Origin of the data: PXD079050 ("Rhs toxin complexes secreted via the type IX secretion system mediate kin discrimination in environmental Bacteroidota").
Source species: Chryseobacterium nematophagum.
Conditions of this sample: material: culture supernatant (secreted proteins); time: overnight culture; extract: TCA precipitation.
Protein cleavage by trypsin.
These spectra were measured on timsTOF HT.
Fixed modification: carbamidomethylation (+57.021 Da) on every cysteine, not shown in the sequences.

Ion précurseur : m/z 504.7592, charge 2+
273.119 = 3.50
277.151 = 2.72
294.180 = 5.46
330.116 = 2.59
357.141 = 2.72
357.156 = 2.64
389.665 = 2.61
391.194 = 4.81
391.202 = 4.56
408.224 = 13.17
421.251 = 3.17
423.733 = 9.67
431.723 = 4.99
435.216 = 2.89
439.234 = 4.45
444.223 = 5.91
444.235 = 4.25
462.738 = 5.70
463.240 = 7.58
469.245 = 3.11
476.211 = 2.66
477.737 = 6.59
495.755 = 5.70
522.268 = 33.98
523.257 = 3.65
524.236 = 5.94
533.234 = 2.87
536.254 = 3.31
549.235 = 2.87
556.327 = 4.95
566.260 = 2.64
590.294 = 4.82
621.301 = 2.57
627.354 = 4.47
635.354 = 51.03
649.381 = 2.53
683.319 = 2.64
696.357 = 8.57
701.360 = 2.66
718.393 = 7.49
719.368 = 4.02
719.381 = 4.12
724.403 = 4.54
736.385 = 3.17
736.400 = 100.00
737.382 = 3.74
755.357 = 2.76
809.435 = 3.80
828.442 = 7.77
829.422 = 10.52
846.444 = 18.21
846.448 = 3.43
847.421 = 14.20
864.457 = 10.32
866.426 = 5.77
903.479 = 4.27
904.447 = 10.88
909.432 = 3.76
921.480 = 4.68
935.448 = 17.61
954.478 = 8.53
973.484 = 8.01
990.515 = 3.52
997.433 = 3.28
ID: SGQTLNNFK
How sure: very high, 99%
Other possibilities: n/a
Modifications: none | Chemical formula: C43H69N13O15 | Calculated monoisotopic mass: 1007.5036 Da | Mass error: +0.2 ppm | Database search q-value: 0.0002 | Measured neutral mass: 1007.504 Da
Peak assignments: b3+ at 273.119; y2+ at 294.180; b4-NH3+ at 357.141; y3-NH3+ at 391.194; y3+ at 408.224; b5-H2O+ at 469.245; p-H2O++ at 495.755; y4+ at 522.268; y5+ at 635.354; y6-H2O+ at 718.393; y6-NH3+ at 719.368; y6+ at 736.400; y7-H2O+ at 846.448; y7+ at 864.457; y8-NH3+ at 904.447; y8+ at 921.480